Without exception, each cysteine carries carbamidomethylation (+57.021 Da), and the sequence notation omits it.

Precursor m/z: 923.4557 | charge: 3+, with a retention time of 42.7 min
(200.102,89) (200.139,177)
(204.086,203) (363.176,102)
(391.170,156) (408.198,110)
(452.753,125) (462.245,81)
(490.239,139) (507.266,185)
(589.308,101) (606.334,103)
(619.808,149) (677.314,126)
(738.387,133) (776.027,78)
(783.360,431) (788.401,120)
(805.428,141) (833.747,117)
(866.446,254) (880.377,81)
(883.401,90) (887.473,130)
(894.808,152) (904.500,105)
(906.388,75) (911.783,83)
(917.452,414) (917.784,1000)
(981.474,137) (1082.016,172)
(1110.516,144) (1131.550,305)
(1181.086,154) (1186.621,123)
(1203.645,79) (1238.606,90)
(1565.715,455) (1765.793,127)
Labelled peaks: {"y7": 738.387, "y8 +Q": 866.446, "y9 +D": 981.474, "y10 +E": 1110.516, "y11 +K": 1238.606, "y11^2": 619.808, "y14 +PDD": 1565.715, "y14^2": 783.360, "y16 +AE": 1765.793, "y16^2": 883.401, "y20^2": 1082.016, "y21^2 +V": 1131.550, "y22^2 +V": 1181.086, "b2 +QA": 200.102, "b4 +AH": 408.198, "b5 +V": 507.266, "b6 +V": 606.334, "b8 +AQ": 805.428, "b9 +V": 904.500, "b9^2": 452.753, "b12 +VAE": 1203.645, "b4-NH3": 391.170, "b5-NH3": 490.239, "b6-NH3": 589.308, "b8-NH3": 788.401, "b9-NH3": 887.473, "b12-NH3": 1186.621, "precursor-H2O^3": 917.452, "precursor-NH3^3": 917.784}
Leading candidate: QAAHVVAQVVAEPDDKEDQGYGTGKR
Estimated probability: 99%
Competing matches: none
Monoisotopic mass: 2767.3525 Da | Mass error: -2.6 ppm | Explained intensity: 82% | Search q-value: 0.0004 | Protein: Myosin heavy chain V (MyoV, Q9U487)

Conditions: The study covers Homo sapiens and Doryteuthis pealeii. Cleavage enzyme: trypsin. The spectra come from Orbitrap Exploris 480, and fragmentation was by HCD.